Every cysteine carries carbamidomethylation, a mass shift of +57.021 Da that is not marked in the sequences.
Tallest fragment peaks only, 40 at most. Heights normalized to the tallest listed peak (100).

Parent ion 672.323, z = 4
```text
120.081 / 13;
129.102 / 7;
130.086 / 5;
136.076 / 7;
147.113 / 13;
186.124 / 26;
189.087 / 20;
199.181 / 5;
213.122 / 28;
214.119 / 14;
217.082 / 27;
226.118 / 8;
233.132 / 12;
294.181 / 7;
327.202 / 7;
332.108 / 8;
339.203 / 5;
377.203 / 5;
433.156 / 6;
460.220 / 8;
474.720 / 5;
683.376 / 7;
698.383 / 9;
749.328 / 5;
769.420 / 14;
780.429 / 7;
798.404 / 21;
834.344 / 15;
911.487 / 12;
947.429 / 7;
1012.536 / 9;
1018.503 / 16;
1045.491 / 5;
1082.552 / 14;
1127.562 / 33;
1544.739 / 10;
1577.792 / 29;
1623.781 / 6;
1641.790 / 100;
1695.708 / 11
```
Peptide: NVLLDPQLVPGGGASEM[+15.9949]AVAHALTEK with an iron(III) ion in place of three protons (+52.911 Da) (unlocalised) [35%] or none of these [65%]
Measured neutral mass: 2685.263 Da
Identified fragments:
```text
120.081 / 13 [?];
129.102 / 7 [y1-H2O];
130.086 / 5 [y1-NH3];
136.076 / 7 [?];
147.113 / 13 [y1];
186.124 / 26 [a2];
189.087 / 20 [?];
199.181 / 5 [?];
213.122 / 28 [?];
214.119 / 14 [b2];
217.082 / 27 [?];
226.118 / 8 [?];
233.132 / 12 [?];
294.181 / 7 [?];
327.202 / 7 [b3];
332.108 / 8 [?];
339.203 / 5 [int. PQL];
377.203 / 5 [y3];
433.156 / 6 [?];
460.220 / 8 [?];
474.720 / 5 [?];
683.376 / 7 [?];
698.383 / 9 [y6];
749.328 / 5 [?];
769.420 / 14 [y7];
780.429 / 7 [?];
798.404 / 21 [?];
834.344 / 15 [?];
911.487 / 12 [?];
947.429 / 7 [?];
1012.536 / 9 [?];
1018.503 / 16 [?];
1045.491 / 5 [b9];
1082.552 / 14 [?];
1127.562 / 33 [?];
1544.739 / 10 [y16];
1577.792 / 29 [y17-CH4SO];
1623.781 / 6 [y17-H2O];
1641.790 / 100 [y17];
1695.708 / 11 [?]
```

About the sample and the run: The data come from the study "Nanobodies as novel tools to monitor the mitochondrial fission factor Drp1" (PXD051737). Biological source: Homo sapiens. The sample: strain: HEK293; material: cell lysate pull-down (bound fraction); extract: nanotrap immunoprecipitation. The protease here was trypsin. These spectra were measured on Q Exactive HF. The software merged each recognised isotope cluster into one peak at charge 1.